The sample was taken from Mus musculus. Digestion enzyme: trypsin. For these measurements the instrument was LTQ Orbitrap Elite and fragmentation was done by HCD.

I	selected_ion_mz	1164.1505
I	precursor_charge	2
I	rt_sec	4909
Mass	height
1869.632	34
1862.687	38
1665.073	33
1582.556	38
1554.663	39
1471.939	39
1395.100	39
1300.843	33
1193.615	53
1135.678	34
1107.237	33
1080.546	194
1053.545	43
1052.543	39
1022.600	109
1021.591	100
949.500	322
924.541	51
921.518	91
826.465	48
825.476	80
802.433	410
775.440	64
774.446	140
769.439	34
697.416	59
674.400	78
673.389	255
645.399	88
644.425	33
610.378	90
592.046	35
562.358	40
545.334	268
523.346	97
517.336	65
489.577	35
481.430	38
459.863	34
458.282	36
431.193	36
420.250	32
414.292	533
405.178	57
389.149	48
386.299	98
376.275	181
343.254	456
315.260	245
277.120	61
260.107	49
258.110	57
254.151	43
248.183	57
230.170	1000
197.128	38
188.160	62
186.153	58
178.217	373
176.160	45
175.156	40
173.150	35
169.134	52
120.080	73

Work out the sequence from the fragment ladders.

Since the precursor at m/z 1164.1505 has charge 2+, its neutral mass is 2326.286 Da.

We read the y series from the C-terminus, starting from water plus a proton (19.018):
y1 376.275: +357.257 = K(+229.16)
y2 523.346: +147.071 = F
y3 610.378: +87.032 = S
y4 697.416: +87.038 = S
y? 825.476: +128.060 = possibly Q, or A + G
y? 924.541: +99.065 = V
y? 1021.591: +97.050 = P
Going from the last y ion to the whole peptide (MH+): 1305.70 = a stretch of undetermined residues

Series: b; read from: N-terminus; start: a proton (1.007):
b1 343.254: +342.247 = L/I with the terminal +229.16
b2 414.292: +71.038 = A
b3 545.334: +131.042 = M
b4 673.389: +128.055 = Q
b5 802.433: +129.044 = E
b6 949.500: +147.067 = F
b7 1080.546: +131.046 = M
b8 1193.615: +113.069 = L/I

Joining the ladders at b 1193.615 and y 1021.591: 113.09 = L/I

That gives (+229.16)-LAMQEFMLLPV<gap 128.060>SSFK(+229.16); these steps do not settle the rest. Read L as L or I.

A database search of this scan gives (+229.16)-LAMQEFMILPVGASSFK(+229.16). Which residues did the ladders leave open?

128.060 = GA (calculated 128.059)
Its calculated mass is 2326.283 Da, and the precursor gives 2326.286.

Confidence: confident, 99%
Assignments: 120.080 is F immonium; 169.134 is int PV-CO; 197.128 is int PV; 230.170 is whole tag; 254.151 is int PVG; 258.110 is int QE; 260.107 is int MQ; 277.120 is int EF; 315.260 is a1; 343.254 is b1; 376.275 is y1; 386.299 is a2; 389.149 is int MQE; 405.178 is int QEF; 414.292 is b2; 517.336 is a3; 523.346 is y2; 545.334 is b3; 610.378 is y3; 645.399 is a4; 673.389 is b4; 697.416 is y4; 802.433 is b5; 825.476 is y6; 924.541 is y7; 949.500 is b6; 1021.591 is y8; 1022.600 is y8 isotope; 1052.543 is a7; 1053.545 is a7 isotope; 1080.546 is b7; 1193.615 is b8